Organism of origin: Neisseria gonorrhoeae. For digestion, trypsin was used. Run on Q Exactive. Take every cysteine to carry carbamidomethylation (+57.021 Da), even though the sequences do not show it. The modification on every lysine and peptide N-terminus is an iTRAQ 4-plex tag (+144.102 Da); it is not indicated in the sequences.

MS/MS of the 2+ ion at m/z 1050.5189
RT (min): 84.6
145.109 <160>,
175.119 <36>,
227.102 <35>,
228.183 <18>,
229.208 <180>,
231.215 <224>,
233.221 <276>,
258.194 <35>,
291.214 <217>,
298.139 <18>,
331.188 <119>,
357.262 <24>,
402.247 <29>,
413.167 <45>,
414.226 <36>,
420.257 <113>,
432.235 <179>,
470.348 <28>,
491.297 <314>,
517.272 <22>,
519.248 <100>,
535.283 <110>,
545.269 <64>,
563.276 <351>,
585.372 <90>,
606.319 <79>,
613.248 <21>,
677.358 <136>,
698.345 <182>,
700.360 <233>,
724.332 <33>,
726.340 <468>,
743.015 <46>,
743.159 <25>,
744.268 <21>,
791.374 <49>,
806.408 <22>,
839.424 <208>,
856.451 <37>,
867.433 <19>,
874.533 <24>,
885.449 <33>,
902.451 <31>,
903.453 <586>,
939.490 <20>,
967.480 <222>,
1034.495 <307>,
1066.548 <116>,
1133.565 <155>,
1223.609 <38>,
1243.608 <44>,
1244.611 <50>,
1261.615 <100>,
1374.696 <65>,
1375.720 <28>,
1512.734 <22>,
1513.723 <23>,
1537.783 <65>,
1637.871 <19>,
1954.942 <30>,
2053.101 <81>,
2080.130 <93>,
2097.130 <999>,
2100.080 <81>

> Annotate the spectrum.
291.21: y1 | 420.26: y2 | 491.30: y3 | 606.32: y4 | 677.36: y5 | 806.41: y6 | 903.45: y7 | 1034.50: y8 | 1133.57: y9 | 1261.62: y10 | 1374.70: y11 | 1537.78: y12 | 331.19: b1 | 432.24: b2 | 563.28: b3 | 726.34: b4 | 839.42: b5 | 967.48: b6 | 1066.55: b7 | 402.25: y2-H2O | 1243.61: y10-H2O | 414.23: b2-H2O | 545.27: b3-H2O | 535.28: a3 | 698.35: a4 | 939.49: a6 | 227.10: int. PE | 298.14: int. PEA | 413.17: int. PEAD | 613.25: int. PEADAE | 145.11: intact tag | 1244.61: y10-H2O M+1

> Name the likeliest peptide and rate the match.
WTMYIQVMPEADAEK, 99%

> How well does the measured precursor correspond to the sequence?
Theoretical m/z 1050.5228; mass error -3.7 ppm.

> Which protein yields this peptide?
Catalase (NGO_1767, Q5F601), residues 261 to 275.

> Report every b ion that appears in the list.
b1, b2, b3, b4, b5, b6 and b7.

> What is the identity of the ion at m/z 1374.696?
The annotation at m/z 1374.696 is y11, which stands for the last 11 residues (IQVMPEADAEK), charge 1+.